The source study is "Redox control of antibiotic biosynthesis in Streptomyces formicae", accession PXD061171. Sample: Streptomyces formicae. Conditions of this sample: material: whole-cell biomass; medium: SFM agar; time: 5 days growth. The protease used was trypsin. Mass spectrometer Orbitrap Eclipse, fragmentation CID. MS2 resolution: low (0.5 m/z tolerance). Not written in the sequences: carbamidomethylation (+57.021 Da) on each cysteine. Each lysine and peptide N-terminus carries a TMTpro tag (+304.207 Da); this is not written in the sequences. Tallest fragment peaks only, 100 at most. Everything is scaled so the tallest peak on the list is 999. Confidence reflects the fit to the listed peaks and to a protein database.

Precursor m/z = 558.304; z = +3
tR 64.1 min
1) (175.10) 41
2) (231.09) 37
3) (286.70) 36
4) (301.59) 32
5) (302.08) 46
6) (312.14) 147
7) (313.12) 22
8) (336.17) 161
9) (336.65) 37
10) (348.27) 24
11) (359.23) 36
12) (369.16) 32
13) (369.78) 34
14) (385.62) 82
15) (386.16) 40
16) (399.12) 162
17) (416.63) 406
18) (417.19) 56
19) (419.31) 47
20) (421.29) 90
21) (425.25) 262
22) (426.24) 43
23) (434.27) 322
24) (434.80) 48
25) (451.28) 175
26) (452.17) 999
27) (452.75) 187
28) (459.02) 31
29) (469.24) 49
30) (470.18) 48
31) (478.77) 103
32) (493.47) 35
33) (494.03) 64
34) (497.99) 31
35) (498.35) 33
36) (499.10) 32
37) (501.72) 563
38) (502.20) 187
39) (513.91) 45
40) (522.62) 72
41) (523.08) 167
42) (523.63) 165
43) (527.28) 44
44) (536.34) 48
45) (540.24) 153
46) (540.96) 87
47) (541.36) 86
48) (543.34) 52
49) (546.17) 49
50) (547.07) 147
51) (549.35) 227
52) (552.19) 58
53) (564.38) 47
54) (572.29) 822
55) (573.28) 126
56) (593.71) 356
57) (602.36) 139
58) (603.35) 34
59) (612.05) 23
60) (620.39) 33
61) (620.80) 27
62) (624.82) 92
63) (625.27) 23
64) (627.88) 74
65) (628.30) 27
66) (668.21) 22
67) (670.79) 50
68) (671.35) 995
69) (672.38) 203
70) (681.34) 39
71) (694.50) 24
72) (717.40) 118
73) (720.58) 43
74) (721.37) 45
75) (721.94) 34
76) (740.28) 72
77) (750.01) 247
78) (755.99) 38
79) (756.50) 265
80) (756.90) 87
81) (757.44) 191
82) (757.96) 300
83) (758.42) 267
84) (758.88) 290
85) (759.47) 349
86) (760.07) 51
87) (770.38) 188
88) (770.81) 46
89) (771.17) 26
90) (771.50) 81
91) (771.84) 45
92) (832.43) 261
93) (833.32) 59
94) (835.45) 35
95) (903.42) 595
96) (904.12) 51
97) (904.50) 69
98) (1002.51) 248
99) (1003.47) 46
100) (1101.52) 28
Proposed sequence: EPADDAVVFIHR
Confidence in the match: very high, 99%
Molecular formula: C69[13C]7H118N18[15N]2O22
Calculated mass: 1671.8905 Da
Matched intensity: 53%
Bonds covered: 10 of 11
Protein's organism: Streptomyces formicae
Precursor neutral mass: 1671.890 Da
Residues whose order the peaks leave open: P2-A3
Annotation: b(6)^2+ (452.17), y(5) (671.35), y(4) (572.29), b(6) (903.42), b(7)^2+ (501.72), b(1) (434.27), y(3) (425.25), b(5) (832.43), b(7) (1002.51), b(11)^2+ (750.01), y(5) isotope (672.38), y(6) (770.38), y(5)^2+ (336.17), y(2) (312.14), b(3) (602.36), y(4) isotope (573.28), b(4) (717.40), y(8)^2+ (478.77), b(9)^2+ (624.82), y(7)^2+ (421.29), y(6)^2+ (385.62), b(5) isotope (833.32), y(9)^2+ (536.34), b(7) isotope (1003.47), y(3) isotope (426.24), y(1) (175.10), b(10)^2+ (681.34), b(3) isotope (603.35), y(11)^2+ (620.39), b(8) (1101.52)